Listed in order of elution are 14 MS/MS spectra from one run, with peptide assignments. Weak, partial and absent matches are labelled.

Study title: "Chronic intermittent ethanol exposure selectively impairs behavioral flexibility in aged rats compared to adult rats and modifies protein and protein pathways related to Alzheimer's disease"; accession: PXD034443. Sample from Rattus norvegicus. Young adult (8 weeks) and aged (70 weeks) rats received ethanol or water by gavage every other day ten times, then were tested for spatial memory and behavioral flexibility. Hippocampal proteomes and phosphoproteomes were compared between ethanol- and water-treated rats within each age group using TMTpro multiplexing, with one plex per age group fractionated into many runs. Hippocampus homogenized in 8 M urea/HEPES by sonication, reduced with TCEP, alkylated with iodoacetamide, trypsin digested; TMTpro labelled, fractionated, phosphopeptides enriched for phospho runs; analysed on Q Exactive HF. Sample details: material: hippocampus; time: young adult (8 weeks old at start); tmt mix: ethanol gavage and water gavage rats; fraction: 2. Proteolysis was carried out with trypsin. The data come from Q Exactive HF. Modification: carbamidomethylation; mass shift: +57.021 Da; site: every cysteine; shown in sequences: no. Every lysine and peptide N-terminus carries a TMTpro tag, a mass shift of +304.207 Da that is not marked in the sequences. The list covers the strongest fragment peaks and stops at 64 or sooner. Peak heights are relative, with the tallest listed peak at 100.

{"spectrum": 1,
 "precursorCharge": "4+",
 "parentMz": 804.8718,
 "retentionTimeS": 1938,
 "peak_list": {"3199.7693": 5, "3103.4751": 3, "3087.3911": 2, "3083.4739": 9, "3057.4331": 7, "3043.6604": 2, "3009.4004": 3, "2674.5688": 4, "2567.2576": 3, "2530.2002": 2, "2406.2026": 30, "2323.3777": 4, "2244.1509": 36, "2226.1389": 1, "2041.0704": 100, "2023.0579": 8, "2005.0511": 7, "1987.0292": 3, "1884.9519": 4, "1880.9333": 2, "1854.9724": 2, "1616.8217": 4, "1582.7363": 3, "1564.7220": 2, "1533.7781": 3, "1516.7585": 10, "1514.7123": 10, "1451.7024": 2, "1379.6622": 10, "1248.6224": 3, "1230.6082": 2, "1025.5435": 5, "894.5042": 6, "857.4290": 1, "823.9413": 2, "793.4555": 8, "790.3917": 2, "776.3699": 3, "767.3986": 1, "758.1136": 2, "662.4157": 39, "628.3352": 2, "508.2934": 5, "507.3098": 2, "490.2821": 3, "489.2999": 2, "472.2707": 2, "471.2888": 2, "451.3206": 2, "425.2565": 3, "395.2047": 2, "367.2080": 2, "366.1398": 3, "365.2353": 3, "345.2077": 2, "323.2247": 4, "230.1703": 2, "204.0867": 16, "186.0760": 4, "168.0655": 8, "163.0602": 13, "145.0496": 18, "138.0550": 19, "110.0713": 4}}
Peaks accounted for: 2041.07 Y1 | 662.42 y3 | 2244.15 Y2 | 2406.20 Y3 | 138.06 oxonium HexNAc fragment | 204.09 oxonium HexNAc | 168.07 oxonium HexNAc-2H2O | 793.46 y4 | 894.50 y5 | 1025.54 y6 | 186.08 oxonium HexNAc-H2O | 110.07 H immonium | 366.14 oxonium HexHexNAc | 451.32 y1
Rank 1: SVAHN(+1378.48)MTMPNK
Chance of being right: 0.90

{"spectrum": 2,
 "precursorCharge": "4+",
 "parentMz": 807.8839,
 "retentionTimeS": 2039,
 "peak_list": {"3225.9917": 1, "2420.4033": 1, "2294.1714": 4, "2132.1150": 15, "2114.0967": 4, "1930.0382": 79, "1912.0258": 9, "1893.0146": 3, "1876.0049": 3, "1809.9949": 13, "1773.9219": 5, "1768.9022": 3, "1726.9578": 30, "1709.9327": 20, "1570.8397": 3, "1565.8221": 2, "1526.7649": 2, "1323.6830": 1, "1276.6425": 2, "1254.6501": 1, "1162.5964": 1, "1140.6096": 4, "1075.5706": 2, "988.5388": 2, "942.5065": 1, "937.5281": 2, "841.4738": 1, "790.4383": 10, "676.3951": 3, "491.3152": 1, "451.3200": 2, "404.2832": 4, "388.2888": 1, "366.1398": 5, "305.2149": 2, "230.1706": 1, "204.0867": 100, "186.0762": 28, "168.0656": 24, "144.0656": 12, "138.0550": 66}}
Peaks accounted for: 204.09 oxonium HexNAc | 1930.04 Y1 | 138.06 oxonium HexNAc fragment | 1726.96 Y0 | 186.08 oxonium HexNAc-H2O | 168.07 oxonium HexNAc-2H2O | 144.07 oxonium HexNAc fragment | 790.44 b5 | 366.14 oxonium HexHexNAc | 404.28 b1 | 676.40 b4 | 451.32 y1 | 988.54 b7 | 1276.64 b10 | 305.21 intact tag | 937.53 y6 | 1075.57 b8 | 491.32 b2 | 1162.60 b9 | 1323.68 y10
Rank 1: VSGQNPTSSN(+1501.56)K
Chance of being right: 0.90

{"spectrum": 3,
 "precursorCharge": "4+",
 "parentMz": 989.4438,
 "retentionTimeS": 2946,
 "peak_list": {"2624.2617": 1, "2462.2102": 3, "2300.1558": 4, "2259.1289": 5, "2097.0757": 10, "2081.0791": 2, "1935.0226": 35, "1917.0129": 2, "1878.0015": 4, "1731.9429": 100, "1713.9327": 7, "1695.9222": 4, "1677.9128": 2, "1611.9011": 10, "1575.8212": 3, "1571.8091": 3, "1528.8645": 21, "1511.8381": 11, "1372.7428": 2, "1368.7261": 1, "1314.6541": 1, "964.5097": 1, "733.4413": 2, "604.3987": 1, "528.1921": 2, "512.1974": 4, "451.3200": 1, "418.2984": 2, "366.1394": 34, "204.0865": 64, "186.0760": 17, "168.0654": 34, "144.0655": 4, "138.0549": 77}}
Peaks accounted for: 1731.94 Y1 | 138.05 oxonium HexNAc fragment | 204.09 oxonium HexNAc | 1935.02 Y2 | 366.14 oxonium HexHexNAc | 168.07 oxonium HexNAc-2H2O | 1528.86 Y0 | 186.08 oxonium HexNAc-H2O | 2097.08 Y3 | 2259.13 Y4 | 144.07 oxonium HexNAc fragment | 512.20 oxonium HexHexNAcFuc | 1878.00 Y1+Fuc | 2081.08 Y2+Fuc | 418.30 b1 | 528.19 oxonium Hex2HexNAc | 733.44 b4 | 451.32 y1 | 604.40 b3 | 964.51 b6
Rank 1: LSVECANK carrying about 2426 Da of N-glycan of unsettled composition
Chance of being right: 0.90

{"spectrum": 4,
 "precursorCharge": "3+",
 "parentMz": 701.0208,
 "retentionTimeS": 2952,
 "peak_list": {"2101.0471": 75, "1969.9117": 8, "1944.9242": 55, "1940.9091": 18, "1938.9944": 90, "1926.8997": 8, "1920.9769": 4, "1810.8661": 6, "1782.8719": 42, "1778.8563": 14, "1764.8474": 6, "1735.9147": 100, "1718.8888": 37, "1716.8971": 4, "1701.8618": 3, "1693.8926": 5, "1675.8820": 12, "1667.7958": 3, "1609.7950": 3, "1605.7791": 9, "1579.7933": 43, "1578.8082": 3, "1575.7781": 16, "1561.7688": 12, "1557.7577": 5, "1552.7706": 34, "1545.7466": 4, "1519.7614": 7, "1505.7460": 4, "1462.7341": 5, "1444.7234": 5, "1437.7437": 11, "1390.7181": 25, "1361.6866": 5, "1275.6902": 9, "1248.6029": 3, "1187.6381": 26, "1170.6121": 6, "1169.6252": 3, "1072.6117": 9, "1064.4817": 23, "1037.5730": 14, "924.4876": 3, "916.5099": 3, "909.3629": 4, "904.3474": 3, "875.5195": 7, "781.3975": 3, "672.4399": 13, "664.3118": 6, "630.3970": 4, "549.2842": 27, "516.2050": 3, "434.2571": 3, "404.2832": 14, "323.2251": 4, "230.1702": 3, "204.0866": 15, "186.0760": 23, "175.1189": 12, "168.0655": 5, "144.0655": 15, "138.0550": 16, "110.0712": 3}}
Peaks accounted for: 1735.91 Y0 | 1938.99 Y1 | 2101.05 prec | 549.28 b2 | 1187.64 y10 | 1064.48 b6 | 186.08 oxonium HexNAc-H2O | 138.06 oxonium HexNAc fragment | 204.09 oxonium HexNAc | 144.07 oxonium HexNAc fragment | 672.44 y6 | 175.12 y1 | 1072.61 y9 | 1170.61 y10-17 | 664.31 b3 | 1462.73 b10 | 168.07 oxonium HexNAc-2H2O | 1444.72 b10-18 | 1361.69 b9 | 916.51 y8 | 516.21 int DDRE | 1169.63 y10-18 | 1248.60 b8 | 434.26 b1 | 781.40 b11(2+)
Rank 1: EDDREDIALT(+365.13)VR
Chance of being right: 0.90

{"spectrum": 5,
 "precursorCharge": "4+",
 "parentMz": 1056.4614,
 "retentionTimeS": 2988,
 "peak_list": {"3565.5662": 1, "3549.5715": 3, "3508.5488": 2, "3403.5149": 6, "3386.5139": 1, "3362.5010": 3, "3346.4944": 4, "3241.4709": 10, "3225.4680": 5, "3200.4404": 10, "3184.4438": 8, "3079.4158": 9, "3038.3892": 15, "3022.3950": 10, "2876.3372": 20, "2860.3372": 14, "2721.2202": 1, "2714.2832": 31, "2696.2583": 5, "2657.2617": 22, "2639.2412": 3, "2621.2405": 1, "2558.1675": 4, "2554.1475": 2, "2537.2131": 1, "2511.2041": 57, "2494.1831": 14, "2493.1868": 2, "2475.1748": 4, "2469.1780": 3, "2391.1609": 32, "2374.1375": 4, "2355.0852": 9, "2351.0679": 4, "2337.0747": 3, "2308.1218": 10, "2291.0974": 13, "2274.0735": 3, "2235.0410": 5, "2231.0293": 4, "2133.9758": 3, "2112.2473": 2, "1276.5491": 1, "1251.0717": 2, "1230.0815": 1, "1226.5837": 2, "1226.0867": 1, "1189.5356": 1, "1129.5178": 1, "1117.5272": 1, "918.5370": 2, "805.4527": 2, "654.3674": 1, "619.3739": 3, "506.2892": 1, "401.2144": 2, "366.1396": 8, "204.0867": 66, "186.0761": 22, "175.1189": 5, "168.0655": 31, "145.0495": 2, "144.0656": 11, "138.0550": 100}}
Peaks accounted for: 138.06 oxonium HexNAc fragment | 204.09 oxonium HexNAc | 2511.20 Y1 | 2714.28 Y2 | 168.07 oxonium HexNAc-2H2O | 186.08 oxonium HexNAc-H2O | 2657.26 Y1+Fuc | 2876.34 Y3 | 3038.39 Y4 | 2860.34 Y2+Fuc | 144.07 oxonium HexNAc fragment | 2308.12 Y0 | 3200.44 Y5 | 366.14 oxonium HexHexNAc | 175.12 y1 | 619.37 b4 | 401.21 y3 | 805.45 b5 | 918.54 b6 | 506.29 b3 | 1276.55 y10 | 654.37 y5
Rank 1: GGSLWLNCSTNCPRPER plus an N-glycan near 1915 Da; its composition is open
Chance of being right: 0.90

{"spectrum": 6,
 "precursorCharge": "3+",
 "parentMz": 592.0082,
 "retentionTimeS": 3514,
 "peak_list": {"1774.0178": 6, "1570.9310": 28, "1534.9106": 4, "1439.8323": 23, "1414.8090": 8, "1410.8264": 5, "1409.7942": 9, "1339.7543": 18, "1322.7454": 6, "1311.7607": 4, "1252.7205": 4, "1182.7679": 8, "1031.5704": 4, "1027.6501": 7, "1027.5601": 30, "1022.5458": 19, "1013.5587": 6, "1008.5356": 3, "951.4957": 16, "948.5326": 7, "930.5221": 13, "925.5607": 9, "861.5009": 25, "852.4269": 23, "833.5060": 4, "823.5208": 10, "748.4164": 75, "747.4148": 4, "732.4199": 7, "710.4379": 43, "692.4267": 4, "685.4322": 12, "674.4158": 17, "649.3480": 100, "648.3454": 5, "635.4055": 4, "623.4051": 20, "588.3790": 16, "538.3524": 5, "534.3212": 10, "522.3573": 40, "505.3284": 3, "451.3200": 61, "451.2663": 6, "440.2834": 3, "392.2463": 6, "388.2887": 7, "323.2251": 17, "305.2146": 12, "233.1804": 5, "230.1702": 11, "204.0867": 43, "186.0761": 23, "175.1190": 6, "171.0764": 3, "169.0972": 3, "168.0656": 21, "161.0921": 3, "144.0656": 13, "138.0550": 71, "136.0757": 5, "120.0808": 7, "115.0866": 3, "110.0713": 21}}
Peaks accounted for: 649.35 b4 | 748.42 b5 | 138.06 oxonium HexNAc fragment | 451.32 y1 | 204.09 oxonium HexNAc | 710.44 y4 | 522.36 y2 | 1570.93 Y0 | 861.50 b6 | 186.08 oxonium HexNAc-H2O | 168.07 oxonium HexNAc-2H2O | 623.41 y3 | 144.07 oxonium HexNAc fragment | 930.52 b7-18 | 305.21 intact tag | 534.32 b3 | 823.52 y5 | 948.53 b7 | 392.25 b1 | 1774.02 Y1 | 1031.57 b8-18 | 692.43 y4-18 | 833.51 a6 | 505.33 y2-17
Rank 1: SAADVISTAK plus O-linked sugar of composition HexNAc1 (+203.079 Da), site not determined
Chance of being right: 0.90

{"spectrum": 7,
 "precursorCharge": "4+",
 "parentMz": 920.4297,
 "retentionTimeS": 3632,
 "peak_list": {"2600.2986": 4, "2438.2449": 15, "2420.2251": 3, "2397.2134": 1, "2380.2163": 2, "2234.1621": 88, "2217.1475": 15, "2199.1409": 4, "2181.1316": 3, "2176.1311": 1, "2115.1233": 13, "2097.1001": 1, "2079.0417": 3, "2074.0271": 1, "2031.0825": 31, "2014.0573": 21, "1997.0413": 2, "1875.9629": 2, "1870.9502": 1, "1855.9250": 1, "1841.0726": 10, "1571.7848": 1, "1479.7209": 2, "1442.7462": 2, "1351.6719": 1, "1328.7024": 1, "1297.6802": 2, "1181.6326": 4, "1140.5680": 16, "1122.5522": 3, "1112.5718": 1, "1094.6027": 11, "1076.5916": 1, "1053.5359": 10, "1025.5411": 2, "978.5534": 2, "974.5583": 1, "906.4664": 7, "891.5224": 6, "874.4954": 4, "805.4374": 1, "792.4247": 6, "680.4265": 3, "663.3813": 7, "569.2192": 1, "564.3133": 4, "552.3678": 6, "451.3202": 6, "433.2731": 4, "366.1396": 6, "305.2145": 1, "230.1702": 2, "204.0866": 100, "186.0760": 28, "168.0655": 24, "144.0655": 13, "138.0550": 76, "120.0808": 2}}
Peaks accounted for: 204.09 oxonium HexNAc | 2234.16 Y1 | 138.06 oxonium HexNAc fragment | 2031.08 Y0 | 186.08 oxonium HexNAc-H2O | 168.07 oxonium HexNAc-2H2O | 1140.57 b7 | 144.07 oxonium HexNAc fragment | 1053.54 b6 | 906.47 b5 | 663.38 b3 | 366.14 oxonium HexHexNAc | 792.42 b4 | 552.37 y2 | 891.52 y5 | 451.32 y1 | 564.31 b2 | 433.27 b1 | 874.50 y5-17 | 680.43 y3 | 1122.55 b7-18 | 978.55 y6 | 1025.54 a6 | 1479.72 b10 | 120.08 F immonium | 2380.22 Y1+Fuc | 1112.57 a7 | 305.21 intact tag | 1351.67 b9
Rank 1: QMVENFSPNQTK with an N-glycan of composition HexNAc5Hex3Fuc1 (+1647.613 Da); the site is not settled
Chance of being right: 0.90

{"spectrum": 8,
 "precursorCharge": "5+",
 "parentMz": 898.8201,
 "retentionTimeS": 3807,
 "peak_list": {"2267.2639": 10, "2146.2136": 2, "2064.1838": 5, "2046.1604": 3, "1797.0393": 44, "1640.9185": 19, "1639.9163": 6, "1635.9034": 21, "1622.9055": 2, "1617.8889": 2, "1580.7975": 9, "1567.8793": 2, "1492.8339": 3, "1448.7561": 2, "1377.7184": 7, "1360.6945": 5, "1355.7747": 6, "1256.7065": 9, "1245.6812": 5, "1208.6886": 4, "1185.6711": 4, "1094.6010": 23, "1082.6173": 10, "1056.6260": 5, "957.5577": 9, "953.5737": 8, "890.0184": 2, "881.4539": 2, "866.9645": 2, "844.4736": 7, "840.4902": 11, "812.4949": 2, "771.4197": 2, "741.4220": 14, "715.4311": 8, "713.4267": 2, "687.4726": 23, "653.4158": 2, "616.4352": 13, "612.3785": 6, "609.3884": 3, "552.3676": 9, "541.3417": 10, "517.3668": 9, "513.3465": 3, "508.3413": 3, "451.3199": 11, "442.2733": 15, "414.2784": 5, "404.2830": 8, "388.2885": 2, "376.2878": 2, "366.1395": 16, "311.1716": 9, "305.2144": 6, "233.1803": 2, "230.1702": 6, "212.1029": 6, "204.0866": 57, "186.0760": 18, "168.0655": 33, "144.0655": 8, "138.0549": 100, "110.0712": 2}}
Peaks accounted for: 138.05 oxonium HexNAc fragment | 204.09 oxonium HexNAc | 168.07 oxonium HexNAc-2H2O | 687.47 b4 | 186.08 oxonium HexNAc-H2O | 366.14 oxonium HexHexNAc | 616.44 b3 | 451.32 y1 | 2267.26 Y1 | 552.37 y2 | 517.37 b2 | 144.07 oxonium HexNAc fragment | 404.28 b1 | 1377.72 y10 | 305.21 intact tag | 2064.18 Y0 | 1360.69 y10-17 | 1208.69 b9-18 | 653.42 y3 | 376.29 a1 | 1448.76 y11
Rank 1: VLVAPPSEEANTTK carrying about 2426 Da of N-glycan of unsettled composition
Chance of being right: 0.90

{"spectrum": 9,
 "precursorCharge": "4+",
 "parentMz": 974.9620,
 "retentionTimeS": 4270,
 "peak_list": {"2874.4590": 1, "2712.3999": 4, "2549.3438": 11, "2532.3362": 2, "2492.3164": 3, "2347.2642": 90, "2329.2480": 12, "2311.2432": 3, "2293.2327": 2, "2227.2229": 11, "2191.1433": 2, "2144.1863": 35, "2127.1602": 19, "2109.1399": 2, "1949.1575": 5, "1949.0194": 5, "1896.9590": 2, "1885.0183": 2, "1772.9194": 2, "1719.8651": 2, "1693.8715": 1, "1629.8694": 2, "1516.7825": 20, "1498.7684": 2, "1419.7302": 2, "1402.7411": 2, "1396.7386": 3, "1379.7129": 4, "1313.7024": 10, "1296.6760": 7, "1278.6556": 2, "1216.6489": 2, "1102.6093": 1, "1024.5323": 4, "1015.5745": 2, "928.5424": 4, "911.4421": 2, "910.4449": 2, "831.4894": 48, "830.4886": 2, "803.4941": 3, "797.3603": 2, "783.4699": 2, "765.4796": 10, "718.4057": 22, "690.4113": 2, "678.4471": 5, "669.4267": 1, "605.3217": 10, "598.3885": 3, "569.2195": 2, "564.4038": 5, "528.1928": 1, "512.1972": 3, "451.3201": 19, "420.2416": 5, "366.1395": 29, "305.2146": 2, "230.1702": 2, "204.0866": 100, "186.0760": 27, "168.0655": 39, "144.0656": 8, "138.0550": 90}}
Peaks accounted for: 204.09 oxonium HexNAc | 138.06 oxonium HexNAc fragment | 2347.26 Y1 | 831.49 b5 | 168.07 oxonium HexNAc-2H2O | 2144.19 Y0 | 366.14 oxonium HexHexNAc | 186.08 oxonium HexNAc-H2O | 718.41 b4 | 451.32 y1 | 605.32 b3 | 1313.70 y9 | 765.48 y4 | 144.07 oxonium HexNAc fragment | 1296.68 y9-17 | 678.45 y3 | 564.40 y2 | 420.24 b1 | 1379.71 b10 | 2712.40 Y3 | 928.54 b6 | 512.20 oxonium HexHexNAcFuc | 803.49 a5 | 690.41 a4 | 1015.57 b7 | 1216.65 b9 | 305.21 intact tag | 528.19 oxonium Hex2HexNAc | 2874.46 Y4 | 1102.61 b8 | 1693.87 b13
Rank 1: DGQLLPSSNYSNIK plus an N-glycan near 1753 Da; its composition is open
Chance of being right: 0.90

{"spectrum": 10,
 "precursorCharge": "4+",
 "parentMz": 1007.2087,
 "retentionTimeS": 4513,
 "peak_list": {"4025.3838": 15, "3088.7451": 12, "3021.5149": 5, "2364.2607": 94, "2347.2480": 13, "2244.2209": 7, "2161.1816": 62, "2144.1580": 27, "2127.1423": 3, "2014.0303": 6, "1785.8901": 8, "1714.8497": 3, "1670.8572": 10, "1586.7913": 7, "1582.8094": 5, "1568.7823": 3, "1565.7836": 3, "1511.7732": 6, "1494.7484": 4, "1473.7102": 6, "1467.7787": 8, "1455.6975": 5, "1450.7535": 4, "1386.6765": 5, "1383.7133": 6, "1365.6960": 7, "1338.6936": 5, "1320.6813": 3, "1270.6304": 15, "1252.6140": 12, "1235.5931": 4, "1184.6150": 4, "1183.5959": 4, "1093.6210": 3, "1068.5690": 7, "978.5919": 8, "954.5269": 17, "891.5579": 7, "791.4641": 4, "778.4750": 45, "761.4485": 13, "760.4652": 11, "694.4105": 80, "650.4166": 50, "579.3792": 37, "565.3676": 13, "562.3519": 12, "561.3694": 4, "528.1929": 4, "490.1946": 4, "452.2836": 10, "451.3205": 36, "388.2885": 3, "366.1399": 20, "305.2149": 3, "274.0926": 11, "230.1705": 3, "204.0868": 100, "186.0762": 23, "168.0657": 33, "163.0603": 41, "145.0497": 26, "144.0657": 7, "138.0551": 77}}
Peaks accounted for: 204.09 oxonium HexNAc | 2364.26 Y1 | 694.41 b3 | 138.06 oxonium HexNAc fragment | 2161.18 Y0 | 650.42 y3 | 778.48 y4 | 579.38 y2 | 451.32 y1 | 168.07 oxonium HexNAc-2H2O | 186.08 oxonium HexNAc-H2O | 366.14 oxonium HexHexNAc | 954.53 b5 | 1270.63 b8 | 761.45 y4-17 | 565.37 b2 | 562.35 y2-17 | 1252.61 b8-18 | 760.47 y4-18 | 452.28 b1 | 978.59 y6 | 1467.78 y10 | 1365.70 b9-18 | 891.56 y5 | 1068.57 b6 | 144.07 oxonium HexNAc fragment | 1383.71 b9 | 1511.77 b10 | 1582.81 b11 | 1183.60 b7 | 561.37 y2-18 | 1450.75 y10-17 | 528.19 oxonium Hex2HexNAc | 791.46 b4 | 490.19 int PYND | 1494.75 b10-17 | 1093.62 y7 | 305.21 intact tag | 1565.78 b11-17
Rank 1: FLEPYNDSIQAQK carrying about 1865 Da of N-glycan of unsettled composition
Chance of being right: 0.90

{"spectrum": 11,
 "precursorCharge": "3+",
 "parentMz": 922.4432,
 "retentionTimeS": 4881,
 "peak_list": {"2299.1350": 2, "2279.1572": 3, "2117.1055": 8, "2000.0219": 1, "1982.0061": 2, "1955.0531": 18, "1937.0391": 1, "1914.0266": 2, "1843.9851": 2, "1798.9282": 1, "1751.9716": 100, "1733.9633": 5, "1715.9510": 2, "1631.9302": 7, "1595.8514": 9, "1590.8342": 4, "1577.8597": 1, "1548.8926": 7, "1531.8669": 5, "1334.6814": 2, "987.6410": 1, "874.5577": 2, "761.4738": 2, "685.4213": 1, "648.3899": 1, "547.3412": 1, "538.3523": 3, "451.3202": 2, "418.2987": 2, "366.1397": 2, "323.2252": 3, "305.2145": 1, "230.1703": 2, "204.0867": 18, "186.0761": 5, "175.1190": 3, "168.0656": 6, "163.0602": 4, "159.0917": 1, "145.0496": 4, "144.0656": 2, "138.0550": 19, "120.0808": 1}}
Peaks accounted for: 1751.97 Y1 | 138.06 oxonium HexNAc fragment | 1955.05 Y2 | 204.09 oxonium HexNAc | 2117.11 Y3 | 1548.89 Y0 | 168.07 oxonium HexNAc-2H2O | 186.08 oxonium HexNAc-H2O | 175.12 y1 | 2279.16 Y4 | 761.47 b4 | 366.14 oxonium HexHexNAc | 874.56 b5 | 418.30 b1 | 144.07 oxonium HexNAc fragment | 648.39 b3 | 305.21 intact tag | 547.34 b2 | 987.64 b6
Rank 1: IETILLN(+1216.42)GTDR
Chance of being right: 0.90

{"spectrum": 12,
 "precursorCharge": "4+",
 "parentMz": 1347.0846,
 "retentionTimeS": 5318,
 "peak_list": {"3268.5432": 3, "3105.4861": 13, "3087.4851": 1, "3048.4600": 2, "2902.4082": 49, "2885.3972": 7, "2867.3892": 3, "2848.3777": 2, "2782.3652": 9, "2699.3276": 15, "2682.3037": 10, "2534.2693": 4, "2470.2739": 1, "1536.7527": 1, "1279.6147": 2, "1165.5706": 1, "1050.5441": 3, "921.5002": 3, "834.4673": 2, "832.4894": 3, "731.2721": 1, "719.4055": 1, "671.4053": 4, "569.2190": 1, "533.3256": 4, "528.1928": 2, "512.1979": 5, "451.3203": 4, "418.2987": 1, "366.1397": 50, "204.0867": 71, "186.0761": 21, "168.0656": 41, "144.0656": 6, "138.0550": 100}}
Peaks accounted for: 138.06 oxonium HexNAc fragment | 204.09 oxonium HexNAc | 366.14 oxonium HexHexNAc | 2902.41 Y1 | 168.07 oxonium HexNAc-2H2O | 186.08 oxonium HexNAc-H2O | 2699.33 Y0 | 3105.49 Y2 | 144.07 oxonium HexNAc fragment | 512.20 oxonium HexHexNAcFuc | 671.41 y3 | 533.33 b2 | 451.32 y1 | 832.49 b4 | 921.50 y5 | 1050.54 y6 | 1279.61 y8 | 834.47 y4 | 528.19 oxonium Hex2HexNAc | 3048.46 Y1+Fuc | 418.30 b1 | 719.41 b3 | 1536.75 y11 | 1165.57 y7
Rank 1: LDWLGNCSGLNDESYGYK with an N-glycan of about 2686 Da, composition not settled
Chance of being right: 0.90

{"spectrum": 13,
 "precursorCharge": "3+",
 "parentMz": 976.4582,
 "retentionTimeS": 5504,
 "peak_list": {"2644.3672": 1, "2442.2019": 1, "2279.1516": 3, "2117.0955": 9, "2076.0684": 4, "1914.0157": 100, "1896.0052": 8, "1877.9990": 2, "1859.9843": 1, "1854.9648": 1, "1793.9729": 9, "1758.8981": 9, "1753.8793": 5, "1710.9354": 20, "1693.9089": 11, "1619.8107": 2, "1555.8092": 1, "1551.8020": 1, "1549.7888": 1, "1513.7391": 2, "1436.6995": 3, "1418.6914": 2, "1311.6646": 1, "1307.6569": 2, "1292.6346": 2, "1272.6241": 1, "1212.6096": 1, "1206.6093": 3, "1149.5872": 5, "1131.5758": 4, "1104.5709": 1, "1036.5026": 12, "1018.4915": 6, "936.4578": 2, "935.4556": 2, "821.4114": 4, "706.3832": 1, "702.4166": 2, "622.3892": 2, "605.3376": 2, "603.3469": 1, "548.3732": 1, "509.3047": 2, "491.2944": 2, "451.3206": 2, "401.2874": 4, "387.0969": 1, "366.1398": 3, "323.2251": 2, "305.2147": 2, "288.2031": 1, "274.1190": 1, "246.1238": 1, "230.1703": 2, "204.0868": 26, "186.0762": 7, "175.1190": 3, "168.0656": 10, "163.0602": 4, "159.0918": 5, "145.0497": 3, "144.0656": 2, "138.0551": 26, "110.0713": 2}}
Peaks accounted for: 1914.02 Y1 | 138.06 oxonium HexNAc fragment | 204.09 oxonium HexNAc | 1710.94 Y0 | 168.07 oxonium HexNAc-2H2O | 2117.10 Y2 | 186.08 oxonium HexNAc-H2O | 401.29 y3 | 366.14 oxonium HexHexNAc | 2279.15 Y3 | 175.12 y1 | 144.07 oxonium HexNAc fragment | 1292.63 b10-18 | 702.42 y6 | 305.21 intact tag | 509.30 b2 | 491.29 b2-18 | 622.39 b3 | 288.20 y2 | 603.35 y5
Rank 1: GFLN(+1216.42)GSEVSDLLR
Chance of being right: 0.90

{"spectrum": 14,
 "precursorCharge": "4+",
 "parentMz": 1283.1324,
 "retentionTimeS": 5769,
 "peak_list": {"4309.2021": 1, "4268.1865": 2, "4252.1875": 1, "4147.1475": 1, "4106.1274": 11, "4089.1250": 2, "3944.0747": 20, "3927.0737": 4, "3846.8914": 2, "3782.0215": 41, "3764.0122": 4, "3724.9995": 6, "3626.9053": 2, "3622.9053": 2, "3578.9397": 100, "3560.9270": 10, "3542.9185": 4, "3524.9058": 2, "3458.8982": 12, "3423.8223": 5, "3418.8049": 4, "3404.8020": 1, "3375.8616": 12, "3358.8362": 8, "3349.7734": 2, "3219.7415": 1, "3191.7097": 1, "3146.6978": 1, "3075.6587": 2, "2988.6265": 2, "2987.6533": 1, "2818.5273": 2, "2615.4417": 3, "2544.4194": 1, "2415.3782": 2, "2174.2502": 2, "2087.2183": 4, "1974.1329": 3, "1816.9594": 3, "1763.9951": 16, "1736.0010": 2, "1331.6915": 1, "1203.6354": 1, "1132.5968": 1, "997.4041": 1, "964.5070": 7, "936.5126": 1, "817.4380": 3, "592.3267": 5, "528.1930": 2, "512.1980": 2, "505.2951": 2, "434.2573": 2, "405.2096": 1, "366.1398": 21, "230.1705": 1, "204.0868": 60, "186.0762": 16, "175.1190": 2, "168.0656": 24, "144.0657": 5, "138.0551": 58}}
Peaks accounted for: nothing assigned
Rank 1: no reliable match